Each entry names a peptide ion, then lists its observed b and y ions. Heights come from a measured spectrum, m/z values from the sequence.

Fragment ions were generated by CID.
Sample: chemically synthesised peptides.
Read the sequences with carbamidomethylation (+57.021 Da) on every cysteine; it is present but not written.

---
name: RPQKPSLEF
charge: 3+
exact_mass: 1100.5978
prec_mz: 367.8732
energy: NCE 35
moz: [166.086,191.614,254.161,255.661,295.129,347.703,360.700,382.220,404.245,408.213,424.729,468.767,473.256,495.245,510.315,592.298,607.367,694.399,720.393]
i: [18,1,3,1,1,1,1,1,6,1,1,100,1,1,1,1,1,1,1]
label: ["y1","b3 2+","b2","b4 2+","y2","b6 2+","y6 2+","b3","b7 2+","y3","y7 2+","b8 2+","y8 2+","y4","b4","y5","b5","b6","y6"]

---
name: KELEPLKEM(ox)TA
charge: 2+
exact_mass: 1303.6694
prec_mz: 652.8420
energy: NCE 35
moz: [191.103,258.145,354.683,371.229,467.181,467.731,484.277,500.271,557.794,588.794,595.276,597.324,608.318,708.360,710.408,805.412,838.503,934.455,967.546,1047.539,1176.582]
i: [1,12,3,6,2,1,8,28,5,2,10,3,22,1,14,100,20,7,8,19,15]
label: ["y2","b2","y6 2+","b3","y4","y8 2+","b8 2+","b4","b9 2+","y10 2+","y5","b5","b10 2+","y6","b6","y7","b7","y8","b8","y9","y10"]

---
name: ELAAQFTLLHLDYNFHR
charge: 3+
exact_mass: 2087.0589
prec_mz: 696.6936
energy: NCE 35
moz: [230.127,243.134,287.148,312.178,314.171,368.680,385.208,426.193,459.246,513.267,551.265,562.809,573.289,607.807,619.351,660.335,664.349,676.864,714.873,736.353,758.396,761.383,788.407,851.379,852.436,874.467,887.955,888.951,923.473,957.481,964.464,980.015,987.551,1101.522,1214.607,1352.721]
i: [1,2,1,1,1,5,1,1,2,1,10,5,3,9,1,3,16,1,37,3,1,1,100,2,51,1,24,8,41,1,2,1,1,1,1,1]
label: ["y3 2+","b2","y4 2+","y2","b3","y5 2+","b4","y6 2+","y3","b5","y8 2+","b10 2+","y4","y9 2+","b11 2+","b6","y10 2+","b12 2+","y11 2+","y5","b13 2+","b7","y12 2+","y6","y13 2+","b8","y14 2+","b15 2+","y15 2+","b16 2+","y7","y16 2+","b9","y8","y9","b12"]

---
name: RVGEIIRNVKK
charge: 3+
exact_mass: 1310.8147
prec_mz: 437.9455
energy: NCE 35
moz: [138.108,147.113,157.103,221.624,244.663,256.177,275.208,278.166,313.198,334.708,374.276,379.256,412.759,442.241,469.780,488.319,500.319,519.314,528.830,555.325,578.364,583.362,644.420,668.409,757.504,824.510,938.553,1037.621,1056.652,1165.716]
i: [1,3,1,1,1,1,1,1,1,1,1,1,1,2,2,1,1,8,1,1,1,100,1,1,1,1,1,1,1,1]
label: ["y2 2+","y1","b3 2+","b4 2+","y4 2+","b2","y2","b5 2+","b3","b6 2+","y3","y6 2+","b7 2+","b4","b8 2+","y4","y8 2+","b9 2+","y9 2+","b5","y10 2+","b10 2+","y5","b6","y6","b7","b8","b9","y9","b10"]

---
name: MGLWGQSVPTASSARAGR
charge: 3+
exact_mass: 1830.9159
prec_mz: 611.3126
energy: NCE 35
moz: [175.119,189.069,230.143,232.140,265.662,302.153,303.178,309.178,352.694,388.212,438.736,459.279,487.262,488.233,530.316,536.797,545.254,580.313,617.348,644.342,672.853,673.313,704.380,760.345,765.892,775.417,822.434,829.409,850.945,859.413,876.465,956.466,973.517,1057.514,1072.586,1128.551,1159.618]
i: [1,2,1,1,1,8,1,1,1,1,1,1,19,12,1,8,5,22,1,12,100,100,1,1,62,1,3,1,11,2,1,1,1,1,1,1,1]
label: ["y1","b2","y4 2+","y2","y5 2+","b3","y3","y6 2+","y7 2+","y8 2+","y9 2+","y4","y10 2+","b4","y5","y11 2+","b5","y12 2+","y6","y13 2+","y14 2+","b6","y7","b7","y15 2+","y8","y16 2+","b17 2+","y17 2+","b8","y9","b9","y10","b10","y11","b11","y12"]

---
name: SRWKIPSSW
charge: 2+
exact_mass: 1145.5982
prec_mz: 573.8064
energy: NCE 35
moz: [205.097,244.140,292.129,336.203,359.200,379.161,384.729,428.245,430.220,452.240,471.761,476.214,530.290,558.315,589.298,671.399,717.393,768.452,855.484,903.472,942.516]
i: [13,5,21,1,1,4,4,6,5,2,53,82,2,25,10,100,2,3,4,5,6]
label: ["y1","b2","y2","b5 2+","y6 2+","y3","b6 2+","b7 2+","b3","y7 2+","b8 2+","y4","y8 2+","b4","y5","b5","y6","b6","b7","y7","b8"]

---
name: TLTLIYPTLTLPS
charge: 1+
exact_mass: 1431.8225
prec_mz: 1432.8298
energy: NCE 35
moz: [429.271,530.318,542.355,705.418,728.419,802.471,891.482,903.519,1004.566,1016.603,1117.650,1218.698,1230.734,1327.787]
i: [1,1,1,8,17,6,19,10,5,48,42,1,100,23]
label: ["b4","y5","b5","b6","y7","b7","y8","b8","y9","b9","y10","y11","b11","b12"]

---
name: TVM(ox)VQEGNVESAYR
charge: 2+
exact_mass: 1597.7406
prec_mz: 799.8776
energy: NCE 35
moz: [338.182,348.159,409.219,419.706,447.227,448.217,496.251,512.738,575.286,576.768,625.294,626.302,699.820,704.328,724.362,749.354,761.350,838.405,875.393,895.427,974.461,1024.469,1103.504,1152.528,1190.536,1251.596,1261.573,1398.632,1424.636]
i: [13,14,9,2,10,2,39,1,10,2,43,12,100,23,17,2,4,12,5,69,24,55,16,44,5,26,6,6,7]
label: ["y2","b3","y3","y7 2+","b4","y8 2+","y4","y9 2+","b5","y10 2+","y5","y11 2+","y12 2+","b6","y6","y13 2+","b7","y7","b8","y8","b9","y9","b10","y10","b11","y11","b12","y12","b13"]

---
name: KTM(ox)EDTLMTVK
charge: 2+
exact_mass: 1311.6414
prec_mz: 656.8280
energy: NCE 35
moz: [230.150,246.181,296.180,311.131,347.229,377.185,404.218,418.197,478.269,483.717,506.228,534.241,542.257,583.775,591.353,592.781,621.255,692.401,722.303,807.428,835.387,936.471,966.427,1067.475,1083.506,1166.543,1184.554]
i: [7,21,2,2,34,1,1,1,26,8,9,21,17,11,13,53,43,61,5,37,34,52,35,40,37,53,100]
label: ["b2","y2","y5 2+","b5 2+","y3","b3","y7 2+","b7 2+","y4","b8 2+","b4","b9 2+","y9 2+","b10 2+","y5","y10 2+","b5","y6","b6","y7","b7","y8","b8","b9","y9","b10","y10"]

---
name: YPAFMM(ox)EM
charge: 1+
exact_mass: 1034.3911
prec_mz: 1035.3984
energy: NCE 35
moz: [332.160,426.136,479.229,557.177,610.269,704.245,757.305,775.282,872.335,886.347]
i: [5,23,20,19,44,20,44,7,35,100]
label: ["b3","y3","b4","y4","b5","y5","b6","y6","y7","b7"]

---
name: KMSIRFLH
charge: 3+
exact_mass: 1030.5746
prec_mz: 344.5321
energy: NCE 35
moz: [156.077,174.091,260.143,269.161,286.669,308.684,343.211,347.175,382.218,386.727,416.229,438.760,452.247,460.259,572.330,616.360,685.414,772.446]
i: [12,1,1,1,1,1,1,1,1,23,8,4,100,1,1,1,1,1]
label: ["y1","b3 2+","b2","y2","y4 2+","b5 2+","y5 2+","b3","b6 2+","y6 2+","y3","b7 2+","y7 2+","b4","y4","b5","y5","y6"]

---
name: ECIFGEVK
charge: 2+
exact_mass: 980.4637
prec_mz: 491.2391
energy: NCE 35
moz: [147.113,246.181,290.081,290.160,346.703,375.224,403.165,426.718,432.245,550.233,579.314,607.254,692.398,736.297,835.365,852.428]
i: [3,22,5,5,1,9,2,1,100,1,82,1,27,4,1,1]
label: ["y1","y2","b2","y5 2+","y6 2+","y3","b3","y7 2+","y4","b4","y5","b5","y6","b6","b7","y7"]

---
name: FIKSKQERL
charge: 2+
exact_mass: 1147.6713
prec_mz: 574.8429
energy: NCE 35
moz: [261.160,288.203,337.203,389.255,417.246,431.245,444.767,476.287,501.309,509.296,545.304,604.382,673.399,732.440,760.431,861.483,888.526,1001.610,1017.584]
i: [5,7,1,8,6,1,100,12,14,18,21,4,22,1,72,3,33,1,1]
label: ["b2","y2","y5 2+","b3","y3","b7 2+","y7 2+","b4","y8 2+","b8 2+","y4","b5","y5","b6","y6","b7","y7","y8","b8"]